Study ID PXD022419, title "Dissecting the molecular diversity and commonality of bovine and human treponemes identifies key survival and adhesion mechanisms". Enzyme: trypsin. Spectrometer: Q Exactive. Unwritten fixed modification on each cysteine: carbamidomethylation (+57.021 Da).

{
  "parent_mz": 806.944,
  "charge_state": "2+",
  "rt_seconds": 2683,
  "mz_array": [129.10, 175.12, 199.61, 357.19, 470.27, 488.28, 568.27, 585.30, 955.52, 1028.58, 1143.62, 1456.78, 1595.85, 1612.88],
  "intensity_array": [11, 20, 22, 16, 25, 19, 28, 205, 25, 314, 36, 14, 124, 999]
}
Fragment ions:
| m/z | ion |
|---|---|
| 175.12 | y1+ |
| 1028.58 | y10+ |
| 1143.62 | y11+ |
| 1456.78 | y14+ |
| 357.19 | b3+ |
| 470.27 | b4+ |
| 585.30 | b5+ |
| 955.52 | b9+ |
| 568.27 | b5-NH3+ |
| 1612.88 | p+ |
Sequences that fit: {"RAELN(deam)ASLVAQNVAR": "90%"}
Chemical formula: C67H117N23O23
Calculated mass: 1611.8693 Da
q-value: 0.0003
Residues the ladder does not order: A2-E3, A6-V9, A10-A14